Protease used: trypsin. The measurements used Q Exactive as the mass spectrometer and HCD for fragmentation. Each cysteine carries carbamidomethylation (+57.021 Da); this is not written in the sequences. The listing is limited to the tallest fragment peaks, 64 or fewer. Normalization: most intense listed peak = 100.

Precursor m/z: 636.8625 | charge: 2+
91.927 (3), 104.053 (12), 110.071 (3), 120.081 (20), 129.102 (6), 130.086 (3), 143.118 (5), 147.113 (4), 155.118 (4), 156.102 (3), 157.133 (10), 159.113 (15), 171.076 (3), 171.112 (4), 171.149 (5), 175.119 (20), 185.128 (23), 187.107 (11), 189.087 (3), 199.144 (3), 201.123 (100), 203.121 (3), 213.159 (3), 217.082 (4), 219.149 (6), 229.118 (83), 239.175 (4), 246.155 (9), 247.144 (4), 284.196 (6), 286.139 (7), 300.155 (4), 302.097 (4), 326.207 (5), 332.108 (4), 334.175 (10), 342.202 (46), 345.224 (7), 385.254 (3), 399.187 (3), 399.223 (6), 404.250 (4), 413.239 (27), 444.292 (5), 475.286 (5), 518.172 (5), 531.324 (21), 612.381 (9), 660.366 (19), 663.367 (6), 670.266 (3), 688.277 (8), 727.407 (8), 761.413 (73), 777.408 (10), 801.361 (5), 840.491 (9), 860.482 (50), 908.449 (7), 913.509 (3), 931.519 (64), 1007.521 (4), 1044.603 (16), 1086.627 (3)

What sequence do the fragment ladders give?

The precursor m/z of 636.8625 at charge 2+ translates to a neutral mass of 1271.710 Da.

y ladder, read from the C-terminal end, beginning with water plus a proton (19.018):
y1 175.119: +156.101 = R
y2 246.155: +71.036 = A
y3 345.224: +99.069 = V
y4 444.292: +99.068 = V
y5 531.324: +87.032 = S
y6 660.366: +129.042 = E
y7 761.413: +101.047 = T
y9 931.519: +170.106 = a gap, perhaps A + V, or G + L/I
y10 1044.603: +113.084 = L/I
The whole peptide (MH+) lies 228.11 above the last y ion, matching a gap, perhaps D + L/I, or E + V

b series, read from the N-terminus, beginning at a proton (1.007):
b2 229.118: +228.111 = a gap, perhaps D + L/I, or E + V, or M + P
b3 342.202: +113.084 = L/I
b4 399.223: +57.021 = G

b 399.223 plus y 761.413 differs from the neutral mass plus two protons by 113.09 = L/I

Combined: (228.111 Da)LGLTESVVAR. These steps give only the mass of each gap. Any L could be I.

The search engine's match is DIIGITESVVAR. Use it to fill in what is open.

Gap 228.111 -> DI (228.111)
Calculated mass 1271.709 Da; observed 1271.710 Da.

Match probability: 99%
Explained peaks:
- 201.123: a2
- 229.118: b2
- 761.413: y7
- 931.519: y9
- 342.202: b3
- 531.324: y5
- 175.119: y1
- 660.366: y6
- 1044.603: y10
- 159.113: internal-SV-28
- 187.107: internal-SV
- 246.155: y2
- 345.224: y3
- 399.223: b4
- 284.196: internal-IIG
- 444.292: y4
- 171.149: internal-VV-28
- 143.118: internal-IG-28
- 171.112: internal-IG
- 913.509: y9-18
- 199.144: internal-VV
Likely interfering peptide: TDDADVAIVVMNSTAGTVK [z=3] - y1 147.113, b2 217.082, b3 332.108, y4 404.250, y5 475.286, b5 518.172, y7 663.367, b7 688.277, y8 777.408, b8 801.361, y9 908.449, y10 1007.521